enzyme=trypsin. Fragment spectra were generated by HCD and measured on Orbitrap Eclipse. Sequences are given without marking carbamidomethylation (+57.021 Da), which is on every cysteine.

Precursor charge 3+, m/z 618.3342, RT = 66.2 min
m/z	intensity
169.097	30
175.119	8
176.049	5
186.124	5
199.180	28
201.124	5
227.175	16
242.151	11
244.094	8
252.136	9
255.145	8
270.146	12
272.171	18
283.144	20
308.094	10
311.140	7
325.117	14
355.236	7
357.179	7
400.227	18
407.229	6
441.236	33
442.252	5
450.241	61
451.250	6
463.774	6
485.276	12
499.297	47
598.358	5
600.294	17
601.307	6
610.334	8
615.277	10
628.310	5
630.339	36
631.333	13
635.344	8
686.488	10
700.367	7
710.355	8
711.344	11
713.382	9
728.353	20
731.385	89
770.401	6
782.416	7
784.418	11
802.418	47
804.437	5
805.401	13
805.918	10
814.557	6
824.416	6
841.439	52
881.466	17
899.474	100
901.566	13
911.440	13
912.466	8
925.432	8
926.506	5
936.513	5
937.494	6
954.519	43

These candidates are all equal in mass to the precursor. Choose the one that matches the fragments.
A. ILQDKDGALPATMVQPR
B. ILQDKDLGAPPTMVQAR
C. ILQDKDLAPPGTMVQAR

A, peptide ILQDKDGALPATMVQPR.

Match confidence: very high, 99%
Assignments: 169.097 -> int PA, 175.119 -> y1, 199.180 -> a2, 227.175 -> b2, 242.151 -> int LQ, 244.094 -> int QD, 252.136 -> int PAT-H2O, 255.145 -> y2-NH3, 270.146 -> int PAT, 272.171 -> y2, 355.236 -> b3, 357.179 -> int LQD, 400.227 -> y3, 441.236 -> y8-H2O++, 450.241 -> y8++, 499.297 -> y4, 598.358 -> b5, 628.310 -> int PATMVQ, 630.339 -> y5, 713.382 -> b6, 731.385 -> y6, 770.401 -> b7, 782.416 -> b15-H2O++, 784.418 -> y7-H2O, 802.418 -> y7, 805.401 -> y15-NH3++, 824.416 -> b8-NH3, 841.439 -> b8, 881.466 -> y8-H2O, 899.474 -> y8, 936.513 -> b9-H2O, 937.494 -> b9-NH3, 954.519 -> b9